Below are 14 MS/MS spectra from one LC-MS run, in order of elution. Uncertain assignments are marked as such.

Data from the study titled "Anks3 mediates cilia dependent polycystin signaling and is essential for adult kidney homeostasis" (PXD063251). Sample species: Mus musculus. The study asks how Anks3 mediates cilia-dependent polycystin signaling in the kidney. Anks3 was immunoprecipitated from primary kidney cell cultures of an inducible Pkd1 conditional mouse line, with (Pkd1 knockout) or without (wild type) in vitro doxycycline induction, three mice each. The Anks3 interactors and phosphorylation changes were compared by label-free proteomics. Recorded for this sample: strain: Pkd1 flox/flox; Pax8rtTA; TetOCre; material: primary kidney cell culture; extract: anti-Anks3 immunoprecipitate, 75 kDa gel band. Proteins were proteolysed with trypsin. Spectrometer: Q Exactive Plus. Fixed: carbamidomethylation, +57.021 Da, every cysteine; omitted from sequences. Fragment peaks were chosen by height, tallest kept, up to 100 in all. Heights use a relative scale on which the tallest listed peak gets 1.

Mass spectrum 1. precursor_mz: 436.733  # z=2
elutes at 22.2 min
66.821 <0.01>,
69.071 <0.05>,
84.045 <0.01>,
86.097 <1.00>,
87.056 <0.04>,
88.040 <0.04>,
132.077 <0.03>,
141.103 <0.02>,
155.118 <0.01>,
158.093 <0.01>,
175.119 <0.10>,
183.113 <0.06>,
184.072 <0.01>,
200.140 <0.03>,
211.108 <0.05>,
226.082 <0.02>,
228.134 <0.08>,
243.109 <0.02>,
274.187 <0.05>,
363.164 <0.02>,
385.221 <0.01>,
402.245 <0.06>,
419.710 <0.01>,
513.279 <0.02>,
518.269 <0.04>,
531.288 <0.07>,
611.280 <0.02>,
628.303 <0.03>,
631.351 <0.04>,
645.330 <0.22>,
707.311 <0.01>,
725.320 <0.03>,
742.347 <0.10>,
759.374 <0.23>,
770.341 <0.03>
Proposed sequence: NLNLENR (prob. 25%) / ANGVEINR (prob. 15%) / NLNELNR (prob. 5%) / LNNLENR (prob. 5%)
Assignments under the best match:
m/z 84.05: immonium E-H2O
m/z 86.10: immonium L/I
m/z 87.06: a1
m/z 158.09: y1-NH3
m/z 175.12: y1
m/z 200.14: a2
m/z 211.11: b2-NH3
m/z 228.13: b2
m/z 513.28: y4-H2O
m/z 531.29: y4
m/z 628.30: y5-NH3
m/z 645.33: y5

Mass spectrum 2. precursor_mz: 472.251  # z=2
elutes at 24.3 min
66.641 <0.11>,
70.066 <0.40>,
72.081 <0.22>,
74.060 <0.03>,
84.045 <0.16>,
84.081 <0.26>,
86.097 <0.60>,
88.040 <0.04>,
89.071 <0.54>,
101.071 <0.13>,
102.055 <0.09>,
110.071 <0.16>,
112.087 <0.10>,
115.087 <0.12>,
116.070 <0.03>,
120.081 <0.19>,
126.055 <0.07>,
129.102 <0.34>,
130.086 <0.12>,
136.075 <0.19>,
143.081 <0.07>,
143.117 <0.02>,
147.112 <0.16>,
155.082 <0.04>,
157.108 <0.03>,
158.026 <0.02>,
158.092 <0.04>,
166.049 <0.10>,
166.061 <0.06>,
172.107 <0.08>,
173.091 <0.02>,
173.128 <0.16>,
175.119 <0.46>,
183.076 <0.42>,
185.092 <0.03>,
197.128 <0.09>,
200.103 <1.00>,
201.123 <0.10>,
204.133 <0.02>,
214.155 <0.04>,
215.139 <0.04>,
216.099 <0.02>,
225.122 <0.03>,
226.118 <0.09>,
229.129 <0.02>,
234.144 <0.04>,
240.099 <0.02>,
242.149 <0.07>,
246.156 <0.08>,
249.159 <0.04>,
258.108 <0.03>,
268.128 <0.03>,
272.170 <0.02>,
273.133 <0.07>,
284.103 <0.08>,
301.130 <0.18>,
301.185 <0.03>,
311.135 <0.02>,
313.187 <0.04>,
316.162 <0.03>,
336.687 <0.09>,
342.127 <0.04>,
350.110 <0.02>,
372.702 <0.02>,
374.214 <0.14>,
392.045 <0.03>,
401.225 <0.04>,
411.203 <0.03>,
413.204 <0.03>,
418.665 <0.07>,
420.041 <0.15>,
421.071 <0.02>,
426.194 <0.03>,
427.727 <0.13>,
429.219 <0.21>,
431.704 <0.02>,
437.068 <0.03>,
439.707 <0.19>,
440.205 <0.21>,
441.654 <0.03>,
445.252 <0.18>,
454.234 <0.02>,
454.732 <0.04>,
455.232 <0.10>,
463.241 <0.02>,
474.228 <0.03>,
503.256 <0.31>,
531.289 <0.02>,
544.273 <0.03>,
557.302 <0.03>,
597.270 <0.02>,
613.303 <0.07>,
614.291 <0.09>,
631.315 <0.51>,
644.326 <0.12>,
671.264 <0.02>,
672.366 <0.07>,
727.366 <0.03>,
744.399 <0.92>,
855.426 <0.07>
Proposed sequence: AQLQEQAR (prob. 90%)
Formula: C38H66N14O14; Intensity explained: 47%; Stretches of unproven order: A1-Q2
Assignments:
m/z 84.05: immonium E-H2O
m/z 86.10: immonium L/I
m/z 101.07: immonium Q
m/z 102.06: immonium E
m/z 112.09: immonium R-NH3
m/z 157.11: y1-H2O
m/z 158.09: y1-NH3
m/z 172.11: a2
m/z 175.12: y1
m/z 183.08: b2-NH3
m/z 200.10: b2
m/z 214.16: int QL-CO
m/z 229.13: y2-NH3
m/z 240.10: int QE-H2O
m/z 242.15: int QL
m/z 246.16: y2
m/z 258.11: int QE
m/z 313.19: b3
m/z 316.16: y5^2
m/z 372.70: y6^2
m/z 374.21: y3
m/z 427.73: y7-H2O^2
m/z 463.24: prec-H2O^2
m/z 503.26: y4
m/z 613.30: y5-H2O
m/z 614.29: y5-NH3
m/z 631.32: y5
m/z 727.37: y6-NH3
m/z 744.40: y6
m/z 855.43: y7-NH3

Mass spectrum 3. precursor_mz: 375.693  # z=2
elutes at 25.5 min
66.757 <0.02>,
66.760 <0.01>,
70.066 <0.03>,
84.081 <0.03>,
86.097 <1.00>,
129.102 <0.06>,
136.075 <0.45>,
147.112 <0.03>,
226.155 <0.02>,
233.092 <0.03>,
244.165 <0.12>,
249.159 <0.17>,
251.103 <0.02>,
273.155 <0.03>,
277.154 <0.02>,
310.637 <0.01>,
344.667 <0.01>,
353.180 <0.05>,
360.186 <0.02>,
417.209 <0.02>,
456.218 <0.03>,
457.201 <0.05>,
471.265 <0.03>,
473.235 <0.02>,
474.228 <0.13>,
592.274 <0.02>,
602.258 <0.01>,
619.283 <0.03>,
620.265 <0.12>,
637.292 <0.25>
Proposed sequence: not identified

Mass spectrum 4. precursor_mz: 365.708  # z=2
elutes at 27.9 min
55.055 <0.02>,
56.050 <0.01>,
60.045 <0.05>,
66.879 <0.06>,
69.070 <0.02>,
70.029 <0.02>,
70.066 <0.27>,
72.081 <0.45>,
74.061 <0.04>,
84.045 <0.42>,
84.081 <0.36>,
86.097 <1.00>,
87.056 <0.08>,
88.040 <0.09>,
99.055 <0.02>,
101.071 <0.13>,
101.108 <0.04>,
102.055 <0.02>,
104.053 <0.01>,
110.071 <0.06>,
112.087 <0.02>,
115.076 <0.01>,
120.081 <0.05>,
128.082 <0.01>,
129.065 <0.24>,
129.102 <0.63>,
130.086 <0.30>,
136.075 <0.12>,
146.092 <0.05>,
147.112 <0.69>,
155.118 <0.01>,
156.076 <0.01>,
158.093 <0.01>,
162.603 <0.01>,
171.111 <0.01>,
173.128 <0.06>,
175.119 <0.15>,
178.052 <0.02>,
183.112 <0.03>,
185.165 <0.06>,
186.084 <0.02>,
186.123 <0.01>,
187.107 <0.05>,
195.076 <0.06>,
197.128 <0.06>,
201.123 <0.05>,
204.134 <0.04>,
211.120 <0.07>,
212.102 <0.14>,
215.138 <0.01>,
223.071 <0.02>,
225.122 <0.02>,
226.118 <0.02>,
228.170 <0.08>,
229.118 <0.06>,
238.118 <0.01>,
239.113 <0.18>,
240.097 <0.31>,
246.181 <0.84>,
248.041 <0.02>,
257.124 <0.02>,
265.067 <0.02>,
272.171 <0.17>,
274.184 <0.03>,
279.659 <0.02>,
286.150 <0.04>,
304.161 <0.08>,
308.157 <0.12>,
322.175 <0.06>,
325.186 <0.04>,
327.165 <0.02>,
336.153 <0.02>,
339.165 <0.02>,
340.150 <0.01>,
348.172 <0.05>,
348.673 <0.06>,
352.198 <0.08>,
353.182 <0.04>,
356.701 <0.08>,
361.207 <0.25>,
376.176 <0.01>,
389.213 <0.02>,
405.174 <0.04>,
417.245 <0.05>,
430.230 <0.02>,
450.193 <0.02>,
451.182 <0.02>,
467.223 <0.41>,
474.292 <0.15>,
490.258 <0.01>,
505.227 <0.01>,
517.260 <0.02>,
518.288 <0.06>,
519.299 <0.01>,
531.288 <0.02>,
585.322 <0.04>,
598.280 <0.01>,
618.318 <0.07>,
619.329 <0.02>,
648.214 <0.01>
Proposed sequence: no peptide assigned

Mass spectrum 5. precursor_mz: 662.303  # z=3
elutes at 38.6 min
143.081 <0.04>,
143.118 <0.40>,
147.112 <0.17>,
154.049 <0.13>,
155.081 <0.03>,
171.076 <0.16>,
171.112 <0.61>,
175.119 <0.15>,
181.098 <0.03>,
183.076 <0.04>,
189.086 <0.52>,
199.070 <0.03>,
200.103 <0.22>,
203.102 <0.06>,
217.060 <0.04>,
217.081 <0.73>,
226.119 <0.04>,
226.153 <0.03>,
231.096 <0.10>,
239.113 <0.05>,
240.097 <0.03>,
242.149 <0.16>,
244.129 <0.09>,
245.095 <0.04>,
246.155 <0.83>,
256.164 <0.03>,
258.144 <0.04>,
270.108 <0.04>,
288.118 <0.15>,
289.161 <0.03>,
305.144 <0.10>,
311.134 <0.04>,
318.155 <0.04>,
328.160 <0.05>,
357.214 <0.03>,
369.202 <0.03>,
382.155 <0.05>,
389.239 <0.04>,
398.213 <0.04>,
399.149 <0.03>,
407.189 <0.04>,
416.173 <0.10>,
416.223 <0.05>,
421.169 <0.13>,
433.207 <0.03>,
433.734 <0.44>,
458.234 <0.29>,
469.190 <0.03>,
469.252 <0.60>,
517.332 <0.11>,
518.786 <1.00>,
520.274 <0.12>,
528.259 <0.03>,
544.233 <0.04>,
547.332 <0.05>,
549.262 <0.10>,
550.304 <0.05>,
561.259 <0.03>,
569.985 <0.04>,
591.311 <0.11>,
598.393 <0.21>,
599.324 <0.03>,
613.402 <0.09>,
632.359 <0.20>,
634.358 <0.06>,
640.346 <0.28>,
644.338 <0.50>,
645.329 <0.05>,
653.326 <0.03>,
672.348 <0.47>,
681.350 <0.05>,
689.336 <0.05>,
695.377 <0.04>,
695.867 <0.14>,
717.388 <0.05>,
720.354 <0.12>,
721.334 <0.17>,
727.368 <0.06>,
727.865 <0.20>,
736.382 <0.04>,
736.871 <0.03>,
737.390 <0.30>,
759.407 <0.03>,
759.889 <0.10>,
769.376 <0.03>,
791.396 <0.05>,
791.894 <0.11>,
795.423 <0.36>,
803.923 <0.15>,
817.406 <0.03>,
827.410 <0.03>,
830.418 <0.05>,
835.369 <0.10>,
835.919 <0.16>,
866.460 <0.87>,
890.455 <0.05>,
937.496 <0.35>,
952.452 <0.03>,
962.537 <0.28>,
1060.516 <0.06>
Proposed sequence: no peptide assigned

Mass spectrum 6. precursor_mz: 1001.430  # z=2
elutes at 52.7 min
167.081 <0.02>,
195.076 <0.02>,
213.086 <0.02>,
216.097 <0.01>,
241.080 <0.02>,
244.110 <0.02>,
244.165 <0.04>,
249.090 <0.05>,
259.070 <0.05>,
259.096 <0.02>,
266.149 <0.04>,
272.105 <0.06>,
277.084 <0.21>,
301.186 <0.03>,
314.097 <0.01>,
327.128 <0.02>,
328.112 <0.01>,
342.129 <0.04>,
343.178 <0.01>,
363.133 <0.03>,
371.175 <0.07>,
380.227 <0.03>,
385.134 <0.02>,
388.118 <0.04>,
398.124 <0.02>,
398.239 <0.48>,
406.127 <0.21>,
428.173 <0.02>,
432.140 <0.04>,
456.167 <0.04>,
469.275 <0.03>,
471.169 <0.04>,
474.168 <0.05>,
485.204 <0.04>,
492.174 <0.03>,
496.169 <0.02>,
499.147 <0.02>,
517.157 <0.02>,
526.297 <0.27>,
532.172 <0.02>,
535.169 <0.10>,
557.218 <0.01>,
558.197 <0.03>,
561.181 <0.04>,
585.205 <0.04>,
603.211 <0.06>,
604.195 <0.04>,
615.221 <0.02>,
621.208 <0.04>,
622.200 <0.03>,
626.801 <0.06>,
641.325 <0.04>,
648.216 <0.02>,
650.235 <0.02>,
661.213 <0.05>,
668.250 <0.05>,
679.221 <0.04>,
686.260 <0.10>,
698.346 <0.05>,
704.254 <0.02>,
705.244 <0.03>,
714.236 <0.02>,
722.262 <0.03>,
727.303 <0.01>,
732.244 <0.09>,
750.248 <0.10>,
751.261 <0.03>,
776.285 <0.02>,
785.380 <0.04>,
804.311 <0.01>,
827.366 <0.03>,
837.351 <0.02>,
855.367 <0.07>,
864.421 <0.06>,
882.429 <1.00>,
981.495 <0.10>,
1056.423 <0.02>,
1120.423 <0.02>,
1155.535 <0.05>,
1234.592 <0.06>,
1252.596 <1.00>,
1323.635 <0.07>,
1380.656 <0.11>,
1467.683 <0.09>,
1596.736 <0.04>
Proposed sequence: M(ox)EEEINYDSQTM(ox)NIPR (prob. 35%)
Assignments:
m/z 213.09: b2-CH4SO
m/z 249.09: a2
m/z 277.08: b2
m/z 342.13: b3-CH4SO
m/z 388.12: b3-H2O
m/z 406.13: b3
m/z 471.17: b4-CH4SO
m/z 517.16: b4-H2O
m/z 535.17: b4
m/z 1467.68: y12
m/z 1596.74: y13

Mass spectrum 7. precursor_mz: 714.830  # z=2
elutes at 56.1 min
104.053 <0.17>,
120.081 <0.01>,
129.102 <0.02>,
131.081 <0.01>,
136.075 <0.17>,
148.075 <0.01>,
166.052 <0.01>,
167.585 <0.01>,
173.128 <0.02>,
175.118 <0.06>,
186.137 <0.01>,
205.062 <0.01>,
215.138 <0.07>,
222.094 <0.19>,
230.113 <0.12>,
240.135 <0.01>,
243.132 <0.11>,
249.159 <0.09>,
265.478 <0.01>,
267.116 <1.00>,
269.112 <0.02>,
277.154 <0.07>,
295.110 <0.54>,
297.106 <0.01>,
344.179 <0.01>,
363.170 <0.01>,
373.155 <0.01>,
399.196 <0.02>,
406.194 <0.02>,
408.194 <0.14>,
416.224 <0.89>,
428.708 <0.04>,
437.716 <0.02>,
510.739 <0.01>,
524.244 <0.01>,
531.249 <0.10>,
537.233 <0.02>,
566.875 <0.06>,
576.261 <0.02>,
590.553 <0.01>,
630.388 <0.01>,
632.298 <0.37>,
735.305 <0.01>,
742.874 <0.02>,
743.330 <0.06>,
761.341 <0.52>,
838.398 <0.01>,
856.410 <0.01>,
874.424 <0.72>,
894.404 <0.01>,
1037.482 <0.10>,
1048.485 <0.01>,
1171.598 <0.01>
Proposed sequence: not identified

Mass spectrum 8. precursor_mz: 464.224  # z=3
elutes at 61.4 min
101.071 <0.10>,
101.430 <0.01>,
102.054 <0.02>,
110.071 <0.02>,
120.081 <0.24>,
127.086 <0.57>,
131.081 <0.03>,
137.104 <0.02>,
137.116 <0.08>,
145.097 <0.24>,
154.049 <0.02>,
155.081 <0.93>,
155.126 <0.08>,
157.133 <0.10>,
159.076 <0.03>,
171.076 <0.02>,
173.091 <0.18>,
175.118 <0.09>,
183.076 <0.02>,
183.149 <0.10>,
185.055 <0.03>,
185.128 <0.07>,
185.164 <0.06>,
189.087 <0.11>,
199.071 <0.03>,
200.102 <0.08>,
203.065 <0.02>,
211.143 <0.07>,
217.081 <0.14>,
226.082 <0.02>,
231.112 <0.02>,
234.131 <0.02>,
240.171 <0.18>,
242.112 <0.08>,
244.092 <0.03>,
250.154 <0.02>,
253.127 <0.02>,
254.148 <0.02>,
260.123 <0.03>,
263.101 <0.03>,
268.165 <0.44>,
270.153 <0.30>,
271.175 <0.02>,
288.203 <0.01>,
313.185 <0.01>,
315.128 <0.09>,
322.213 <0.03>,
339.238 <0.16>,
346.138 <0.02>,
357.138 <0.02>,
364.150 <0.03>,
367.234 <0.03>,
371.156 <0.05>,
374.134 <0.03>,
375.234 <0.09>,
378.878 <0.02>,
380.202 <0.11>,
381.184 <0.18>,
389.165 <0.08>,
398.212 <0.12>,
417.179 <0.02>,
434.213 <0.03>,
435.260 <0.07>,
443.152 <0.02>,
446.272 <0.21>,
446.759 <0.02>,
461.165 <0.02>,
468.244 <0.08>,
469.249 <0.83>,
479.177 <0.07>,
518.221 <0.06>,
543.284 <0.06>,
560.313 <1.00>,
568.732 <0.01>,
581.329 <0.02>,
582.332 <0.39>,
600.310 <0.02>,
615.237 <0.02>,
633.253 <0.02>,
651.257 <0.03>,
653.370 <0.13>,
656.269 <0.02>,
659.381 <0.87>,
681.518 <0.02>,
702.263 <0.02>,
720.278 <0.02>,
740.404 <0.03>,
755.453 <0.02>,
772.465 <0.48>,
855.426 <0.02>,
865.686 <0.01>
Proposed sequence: unassigned
Several fragments fit a peptide of similar m/z: GPLVNASLR, charge 2, m/z 463.77; its peaks: b2 155.08, y1 175.12, b3 268.17, y2 288.20, b4 367.23, y3 375.23, y4 446.27, y5 560.31, y6 659.38, y7 772.47

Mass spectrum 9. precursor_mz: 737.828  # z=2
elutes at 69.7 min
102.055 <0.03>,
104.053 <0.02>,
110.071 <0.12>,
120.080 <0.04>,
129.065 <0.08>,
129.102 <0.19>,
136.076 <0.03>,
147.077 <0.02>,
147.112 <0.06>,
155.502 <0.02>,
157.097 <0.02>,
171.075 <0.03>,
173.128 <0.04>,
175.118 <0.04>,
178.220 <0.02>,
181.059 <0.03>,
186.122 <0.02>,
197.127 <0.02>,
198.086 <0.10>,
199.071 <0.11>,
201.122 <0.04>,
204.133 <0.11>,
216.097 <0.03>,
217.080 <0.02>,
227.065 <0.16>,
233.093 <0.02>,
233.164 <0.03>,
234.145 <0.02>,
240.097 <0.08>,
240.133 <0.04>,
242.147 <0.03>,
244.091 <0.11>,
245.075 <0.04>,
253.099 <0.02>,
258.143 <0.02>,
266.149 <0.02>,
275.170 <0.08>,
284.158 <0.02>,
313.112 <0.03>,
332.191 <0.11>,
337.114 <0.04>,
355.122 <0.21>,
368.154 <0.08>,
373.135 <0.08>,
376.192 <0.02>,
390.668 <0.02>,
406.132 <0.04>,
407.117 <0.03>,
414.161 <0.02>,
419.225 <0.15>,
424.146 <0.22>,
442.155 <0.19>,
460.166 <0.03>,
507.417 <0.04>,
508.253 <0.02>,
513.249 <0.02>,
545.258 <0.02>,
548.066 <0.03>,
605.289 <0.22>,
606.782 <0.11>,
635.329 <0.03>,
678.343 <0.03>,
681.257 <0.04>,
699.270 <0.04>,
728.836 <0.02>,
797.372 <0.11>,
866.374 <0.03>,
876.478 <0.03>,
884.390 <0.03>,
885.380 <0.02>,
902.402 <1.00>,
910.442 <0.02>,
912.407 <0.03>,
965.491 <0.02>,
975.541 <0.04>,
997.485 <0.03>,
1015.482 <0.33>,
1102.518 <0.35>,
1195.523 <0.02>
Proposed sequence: unassigned

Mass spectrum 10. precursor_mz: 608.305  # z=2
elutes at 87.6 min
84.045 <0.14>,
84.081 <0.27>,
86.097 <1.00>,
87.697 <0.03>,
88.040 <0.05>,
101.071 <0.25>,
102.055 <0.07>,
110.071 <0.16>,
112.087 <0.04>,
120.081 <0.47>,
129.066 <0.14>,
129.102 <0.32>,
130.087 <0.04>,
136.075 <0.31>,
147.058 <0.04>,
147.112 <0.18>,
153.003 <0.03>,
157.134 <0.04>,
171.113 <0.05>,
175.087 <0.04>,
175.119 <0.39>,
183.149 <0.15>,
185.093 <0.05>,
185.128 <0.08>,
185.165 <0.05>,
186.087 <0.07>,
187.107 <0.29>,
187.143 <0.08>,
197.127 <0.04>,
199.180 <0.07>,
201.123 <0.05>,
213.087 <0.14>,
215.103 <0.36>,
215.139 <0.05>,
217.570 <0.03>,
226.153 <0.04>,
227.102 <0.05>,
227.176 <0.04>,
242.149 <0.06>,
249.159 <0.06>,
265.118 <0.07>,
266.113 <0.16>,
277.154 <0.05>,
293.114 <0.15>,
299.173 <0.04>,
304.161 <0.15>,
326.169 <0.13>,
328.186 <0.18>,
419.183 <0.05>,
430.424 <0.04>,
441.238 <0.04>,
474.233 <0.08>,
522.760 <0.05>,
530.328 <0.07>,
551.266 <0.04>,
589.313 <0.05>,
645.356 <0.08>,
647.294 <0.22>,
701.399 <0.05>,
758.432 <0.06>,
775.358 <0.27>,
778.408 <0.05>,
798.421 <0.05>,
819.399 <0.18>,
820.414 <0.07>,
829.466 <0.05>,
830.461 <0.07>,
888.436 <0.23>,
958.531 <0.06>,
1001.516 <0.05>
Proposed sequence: none found

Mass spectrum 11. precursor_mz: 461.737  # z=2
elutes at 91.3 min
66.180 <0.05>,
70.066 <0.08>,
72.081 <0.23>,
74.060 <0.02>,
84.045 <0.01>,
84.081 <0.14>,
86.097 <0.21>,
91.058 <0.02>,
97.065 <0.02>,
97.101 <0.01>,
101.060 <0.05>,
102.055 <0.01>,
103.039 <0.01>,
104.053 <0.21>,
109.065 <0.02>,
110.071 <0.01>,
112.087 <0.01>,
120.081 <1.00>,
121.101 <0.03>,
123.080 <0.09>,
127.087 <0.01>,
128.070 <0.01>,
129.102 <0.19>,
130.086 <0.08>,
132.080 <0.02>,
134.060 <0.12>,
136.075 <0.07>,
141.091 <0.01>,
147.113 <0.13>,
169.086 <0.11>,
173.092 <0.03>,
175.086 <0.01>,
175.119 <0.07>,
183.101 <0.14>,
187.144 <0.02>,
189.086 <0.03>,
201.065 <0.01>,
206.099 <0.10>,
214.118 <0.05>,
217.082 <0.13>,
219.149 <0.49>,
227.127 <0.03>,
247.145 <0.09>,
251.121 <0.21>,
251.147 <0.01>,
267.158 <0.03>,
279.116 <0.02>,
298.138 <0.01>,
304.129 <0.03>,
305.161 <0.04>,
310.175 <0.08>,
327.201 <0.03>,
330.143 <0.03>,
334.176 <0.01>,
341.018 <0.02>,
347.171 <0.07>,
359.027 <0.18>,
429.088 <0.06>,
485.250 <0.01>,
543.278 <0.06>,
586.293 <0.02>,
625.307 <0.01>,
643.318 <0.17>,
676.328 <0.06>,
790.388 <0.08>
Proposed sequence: unidentified

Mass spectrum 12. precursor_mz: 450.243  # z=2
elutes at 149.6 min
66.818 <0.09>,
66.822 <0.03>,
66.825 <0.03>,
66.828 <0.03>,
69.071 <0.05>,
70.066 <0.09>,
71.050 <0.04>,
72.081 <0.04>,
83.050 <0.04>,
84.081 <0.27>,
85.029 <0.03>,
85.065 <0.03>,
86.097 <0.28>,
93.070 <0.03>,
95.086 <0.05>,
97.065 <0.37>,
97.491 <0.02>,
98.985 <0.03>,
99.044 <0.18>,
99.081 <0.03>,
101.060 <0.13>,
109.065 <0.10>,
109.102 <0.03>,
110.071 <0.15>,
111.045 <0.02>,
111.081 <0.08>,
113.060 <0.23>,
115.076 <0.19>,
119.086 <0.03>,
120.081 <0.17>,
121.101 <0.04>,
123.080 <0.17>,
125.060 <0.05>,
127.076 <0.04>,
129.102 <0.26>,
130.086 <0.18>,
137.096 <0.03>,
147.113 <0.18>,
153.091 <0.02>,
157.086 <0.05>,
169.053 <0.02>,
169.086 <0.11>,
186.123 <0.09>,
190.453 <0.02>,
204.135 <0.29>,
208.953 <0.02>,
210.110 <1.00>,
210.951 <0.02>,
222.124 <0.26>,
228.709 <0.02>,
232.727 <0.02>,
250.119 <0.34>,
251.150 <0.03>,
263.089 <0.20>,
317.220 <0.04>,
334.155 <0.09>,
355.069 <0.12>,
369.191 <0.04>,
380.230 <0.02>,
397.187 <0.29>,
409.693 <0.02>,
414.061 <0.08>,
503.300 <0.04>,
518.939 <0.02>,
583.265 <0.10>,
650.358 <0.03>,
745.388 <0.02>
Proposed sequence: unknown

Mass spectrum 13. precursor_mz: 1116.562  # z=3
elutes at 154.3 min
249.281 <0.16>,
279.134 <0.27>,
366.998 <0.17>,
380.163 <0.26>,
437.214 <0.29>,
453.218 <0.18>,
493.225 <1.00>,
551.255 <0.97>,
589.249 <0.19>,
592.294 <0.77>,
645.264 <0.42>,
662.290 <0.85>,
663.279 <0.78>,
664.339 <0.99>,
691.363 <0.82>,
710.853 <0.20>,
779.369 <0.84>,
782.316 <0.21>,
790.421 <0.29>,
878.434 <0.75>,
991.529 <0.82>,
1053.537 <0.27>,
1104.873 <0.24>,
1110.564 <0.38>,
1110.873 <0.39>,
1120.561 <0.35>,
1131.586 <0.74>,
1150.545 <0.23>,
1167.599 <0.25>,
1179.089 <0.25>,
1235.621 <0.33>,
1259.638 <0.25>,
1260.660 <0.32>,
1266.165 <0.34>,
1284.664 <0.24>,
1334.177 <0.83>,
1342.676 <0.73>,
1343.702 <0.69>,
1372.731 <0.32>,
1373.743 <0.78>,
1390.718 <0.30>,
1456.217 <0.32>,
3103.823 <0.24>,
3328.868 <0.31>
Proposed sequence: no confident match

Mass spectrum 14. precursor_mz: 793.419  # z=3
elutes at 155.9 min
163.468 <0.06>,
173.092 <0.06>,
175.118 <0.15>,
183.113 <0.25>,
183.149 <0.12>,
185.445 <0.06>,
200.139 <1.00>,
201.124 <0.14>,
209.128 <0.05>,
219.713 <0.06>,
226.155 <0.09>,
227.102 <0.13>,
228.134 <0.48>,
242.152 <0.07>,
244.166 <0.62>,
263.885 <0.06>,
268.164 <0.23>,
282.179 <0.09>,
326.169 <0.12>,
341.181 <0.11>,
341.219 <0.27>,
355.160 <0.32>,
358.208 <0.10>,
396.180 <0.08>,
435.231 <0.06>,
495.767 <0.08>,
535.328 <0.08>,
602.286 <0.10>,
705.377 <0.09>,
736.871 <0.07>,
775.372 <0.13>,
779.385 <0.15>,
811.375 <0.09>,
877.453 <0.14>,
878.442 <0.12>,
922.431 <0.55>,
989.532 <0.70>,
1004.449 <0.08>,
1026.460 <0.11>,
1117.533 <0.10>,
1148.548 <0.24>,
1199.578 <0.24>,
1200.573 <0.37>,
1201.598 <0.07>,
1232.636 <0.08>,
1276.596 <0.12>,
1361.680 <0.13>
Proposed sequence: unknown